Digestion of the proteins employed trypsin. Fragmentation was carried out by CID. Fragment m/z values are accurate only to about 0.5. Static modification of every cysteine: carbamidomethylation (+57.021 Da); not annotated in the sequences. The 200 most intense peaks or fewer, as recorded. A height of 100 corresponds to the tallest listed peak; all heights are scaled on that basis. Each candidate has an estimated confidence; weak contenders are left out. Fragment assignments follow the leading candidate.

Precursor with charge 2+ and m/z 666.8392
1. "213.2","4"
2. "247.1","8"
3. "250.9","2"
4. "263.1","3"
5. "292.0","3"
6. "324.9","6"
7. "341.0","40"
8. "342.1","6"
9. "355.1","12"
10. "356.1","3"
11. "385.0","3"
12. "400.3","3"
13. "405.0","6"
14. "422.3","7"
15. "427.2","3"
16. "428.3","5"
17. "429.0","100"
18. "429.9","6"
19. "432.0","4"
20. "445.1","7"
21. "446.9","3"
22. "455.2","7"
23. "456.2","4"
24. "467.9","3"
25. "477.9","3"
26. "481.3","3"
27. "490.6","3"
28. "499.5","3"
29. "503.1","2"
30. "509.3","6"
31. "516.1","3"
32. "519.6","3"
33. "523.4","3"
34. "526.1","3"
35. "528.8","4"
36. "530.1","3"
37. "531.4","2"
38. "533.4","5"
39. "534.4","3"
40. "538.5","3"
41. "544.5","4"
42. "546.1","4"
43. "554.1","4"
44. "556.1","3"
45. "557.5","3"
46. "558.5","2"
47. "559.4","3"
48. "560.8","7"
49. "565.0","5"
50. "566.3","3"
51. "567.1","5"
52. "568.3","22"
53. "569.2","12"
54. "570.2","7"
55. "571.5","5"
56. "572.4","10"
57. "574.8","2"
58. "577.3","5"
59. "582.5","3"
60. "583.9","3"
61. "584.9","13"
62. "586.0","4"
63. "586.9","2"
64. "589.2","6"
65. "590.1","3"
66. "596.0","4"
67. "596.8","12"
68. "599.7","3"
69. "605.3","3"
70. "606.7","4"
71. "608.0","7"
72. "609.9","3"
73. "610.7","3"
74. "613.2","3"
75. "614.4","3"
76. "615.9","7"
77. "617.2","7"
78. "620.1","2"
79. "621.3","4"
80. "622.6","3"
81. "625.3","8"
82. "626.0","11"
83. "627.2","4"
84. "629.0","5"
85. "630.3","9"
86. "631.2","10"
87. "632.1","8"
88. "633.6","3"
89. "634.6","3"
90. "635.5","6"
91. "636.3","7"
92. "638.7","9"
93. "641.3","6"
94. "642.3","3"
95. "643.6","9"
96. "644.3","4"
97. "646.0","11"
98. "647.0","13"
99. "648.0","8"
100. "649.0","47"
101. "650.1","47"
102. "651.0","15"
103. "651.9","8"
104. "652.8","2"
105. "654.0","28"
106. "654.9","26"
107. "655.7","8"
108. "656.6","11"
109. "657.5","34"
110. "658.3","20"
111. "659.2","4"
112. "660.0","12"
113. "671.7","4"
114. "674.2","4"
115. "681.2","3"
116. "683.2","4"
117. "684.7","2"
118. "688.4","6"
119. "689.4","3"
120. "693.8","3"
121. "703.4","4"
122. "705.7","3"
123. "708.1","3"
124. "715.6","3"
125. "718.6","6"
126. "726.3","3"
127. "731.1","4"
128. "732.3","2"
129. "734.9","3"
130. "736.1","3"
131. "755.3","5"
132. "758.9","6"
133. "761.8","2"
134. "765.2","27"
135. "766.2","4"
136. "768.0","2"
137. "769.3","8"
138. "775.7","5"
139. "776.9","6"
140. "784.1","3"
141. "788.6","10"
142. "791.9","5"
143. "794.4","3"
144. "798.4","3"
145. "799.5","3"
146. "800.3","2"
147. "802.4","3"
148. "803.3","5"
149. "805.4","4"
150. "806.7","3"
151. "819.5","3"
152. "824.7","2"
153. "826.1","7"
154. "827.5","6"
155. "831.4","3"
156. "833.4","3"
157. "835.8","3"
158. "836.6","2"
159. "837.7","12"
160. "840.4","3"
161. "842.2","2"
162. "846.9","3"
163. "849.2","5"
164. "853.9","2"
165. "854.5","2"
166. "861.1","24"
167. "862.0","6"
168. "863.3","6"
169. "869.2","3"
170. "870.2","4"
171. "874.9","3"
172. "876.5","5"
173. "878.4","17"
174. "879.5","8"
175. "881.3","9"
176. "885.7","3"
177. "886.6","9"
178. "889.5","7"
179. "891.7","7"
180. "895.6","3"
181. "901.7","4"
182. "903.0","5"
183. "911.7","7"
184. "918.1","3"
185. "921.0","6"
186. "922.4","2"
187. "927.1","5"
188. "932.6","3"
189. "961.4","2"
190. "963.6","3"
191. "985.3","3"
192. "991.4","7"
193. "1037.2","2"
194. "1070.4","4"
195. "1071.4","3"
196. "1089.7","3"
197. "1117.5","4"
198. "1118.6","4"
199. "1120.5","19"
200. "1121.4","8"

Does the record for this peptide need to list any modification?
Modifications to report: none.

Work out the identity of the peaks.
650.1: y5+
765.2: y6+ +D
878.4: y7+ +L
1120.5: y9+ +EL
213.2: b2+ +IV
455.2: b4+ +EL
568.3: b5+ +L
798.4: b7+ +DD
657.5: p-H2O++
651.0: y5+ iso1
766.2: y6+ iso1
879.5: y7+ iso1
1121.4: y9+ iso1

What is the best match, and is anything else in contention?
1. IVELLDDLCDK: 0.99